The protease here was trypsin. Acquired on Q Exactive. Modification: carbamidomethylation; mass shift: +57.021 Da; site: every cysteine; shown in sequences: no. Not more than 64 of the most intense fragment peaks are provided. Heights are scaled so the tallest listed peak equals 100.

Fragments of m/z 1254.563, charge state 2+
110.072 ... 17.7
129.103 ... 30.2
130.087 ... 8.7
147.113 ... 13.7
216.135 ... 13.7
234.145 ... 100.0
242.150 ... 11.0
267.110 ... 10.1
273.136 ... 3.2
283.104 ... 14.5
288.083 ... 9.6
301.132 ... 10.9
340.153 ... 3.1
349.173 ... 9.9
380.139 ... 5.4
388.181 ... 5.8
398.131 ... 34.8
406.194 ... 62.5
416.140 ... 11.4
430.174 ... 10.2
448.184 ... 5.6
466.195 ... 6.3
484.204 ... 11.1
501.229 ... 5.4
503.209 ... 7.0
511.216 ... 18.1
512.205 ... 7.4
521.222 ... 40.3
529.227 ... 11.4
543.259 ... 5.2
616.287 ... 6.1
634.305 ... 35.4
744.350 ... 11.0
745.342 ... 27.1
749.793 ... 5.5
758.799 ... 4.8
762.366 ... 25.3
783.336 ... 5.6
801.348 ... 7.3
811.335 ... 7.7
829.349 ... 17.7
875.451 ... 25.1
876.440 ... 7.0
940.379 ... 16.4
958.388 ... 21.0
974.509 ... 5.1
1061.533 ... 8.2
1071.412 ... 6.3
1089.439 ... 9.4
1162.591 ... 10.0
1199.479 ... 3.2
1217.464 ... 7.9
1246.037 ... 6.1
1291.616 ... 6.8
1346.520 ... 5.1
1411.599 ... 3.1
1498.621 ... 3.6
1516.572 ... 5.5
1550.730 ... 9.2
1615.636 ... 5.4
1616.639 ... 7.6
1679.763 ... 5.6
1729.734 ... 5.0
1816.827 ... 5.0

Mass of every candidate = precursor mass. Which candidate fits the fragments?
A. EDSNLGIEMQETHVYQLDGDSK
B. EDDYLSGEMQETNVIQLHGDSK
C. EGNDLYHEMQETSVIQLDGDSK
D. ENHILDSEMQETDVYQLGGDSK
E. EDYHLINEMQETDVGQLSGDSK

Candidate C.

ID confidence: 0.99
Annotation:
110.072  immonium H
129.103  y1-H2O
130.087  y1-NH3
147.113  y1
216.135  y2-H2O
234.145  y2
242.150  int IQ
267.110  int HE
273.136  int YH-CO
283.104  b3-H2O
288.083  int DGD
301.132  int YH
349.173  y3
388.181  y4-H2O
398.131  b4-H2O
406.194  y4
416.140  b4
430.174  int YHE
501.229  a5
503.209  y5-H2O
511.216  b5-H2O
512.205  b5-NH3
521.222  y5
529.227  b5
543.259  int LYHE
616.287  y6-H2O
634.305  y6
744.350  y7-H2O
745.342  y7-NH3
758.799  b13-H2O²⁺
762.366  y7
801.348  a7
811.335  b7-H2O
829.349  b7
875.451  y8
940.379  b8-H2O
958.388  b8
974.509  y9
1061.533  y10
1071.412  b9-H2O
1089.439  b9
1162.591  y11
1199.479  b10-H2O
1246.037  p-NH3²⁺
1291.616  y12
1346.520  b11
1516.572  b13-H2O
1550.730  y14
1616.639  b14-NH3
1679.763  y15
1729.734  b15-NH3
1816.827  y16